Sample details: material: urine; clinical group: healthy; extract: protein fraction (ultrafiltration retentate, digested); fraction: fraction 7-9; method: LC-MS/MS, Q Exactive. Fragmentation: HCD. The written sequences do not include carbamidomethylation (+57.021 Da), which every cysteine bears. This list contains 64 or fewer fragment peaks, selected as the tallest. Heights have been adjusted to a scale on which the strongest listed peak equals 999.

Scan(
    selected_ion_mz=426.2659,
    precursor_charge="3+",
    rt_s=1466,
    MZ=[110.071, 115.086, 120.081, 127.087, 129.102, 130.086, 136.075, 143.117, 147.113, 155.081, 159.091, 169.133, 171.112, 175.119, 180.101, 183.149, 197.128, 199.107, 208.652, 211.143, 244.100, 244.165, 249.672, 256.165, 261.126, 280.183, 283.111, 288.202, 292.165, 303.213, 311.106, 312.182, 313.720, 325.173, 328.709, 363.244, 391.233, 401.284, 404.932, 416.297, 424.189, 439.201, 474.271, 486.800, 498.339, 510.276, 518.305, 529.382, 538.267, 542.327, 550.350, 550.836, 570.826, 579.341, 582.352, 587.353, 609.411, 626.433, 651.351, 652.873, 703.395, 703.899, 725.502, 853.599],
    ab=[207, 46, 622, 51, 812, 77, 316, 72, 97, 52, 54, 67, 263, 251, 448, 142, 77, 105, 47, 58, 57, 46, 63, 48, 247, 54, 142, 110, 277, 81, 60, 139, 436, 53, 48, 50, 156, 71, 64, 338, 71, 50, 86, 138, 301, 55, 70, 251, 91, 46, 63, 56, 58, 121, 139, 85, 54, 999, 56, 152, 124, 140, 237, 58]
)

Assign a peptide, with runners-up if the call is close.
IM(ox)YKVPLIRK, 0.99

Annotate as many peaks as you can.
mz,ion
129.102,y1-H2O
130.086,y1-NH3
136.075,imm Y
147.113,y1
197.128,b2-CH4SO
208.652,y3 2+
261.126,b2
303.213,y2
313.720,y5 2+
391.233,internal YKV
404.932,precursor-CH4SO 3+
416.297,y3
424.189,b3
439.201,internal M(ox)YK
529.382,y4
538.267,internal M(ox)YKV
550.350,y9-CH4SO 2+
582.352,y9 2+
587.353,b5-CH4SO
609.411,y5-NH3
626.433,y5
651.351,b5
725.502,y6
853.599,y7

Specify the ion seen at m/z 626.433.
m/z 626.433 is labelled y5, which refers to the last 5 residues (PLIRK), charge 1+.

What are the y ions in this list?
y1, y2, y3, y4, y5, y6, y7 and y9.

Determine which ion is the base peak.
The peak at m/z 626.433 comes from y5, that is, the last 5 residues (PLIRK), charge 1+.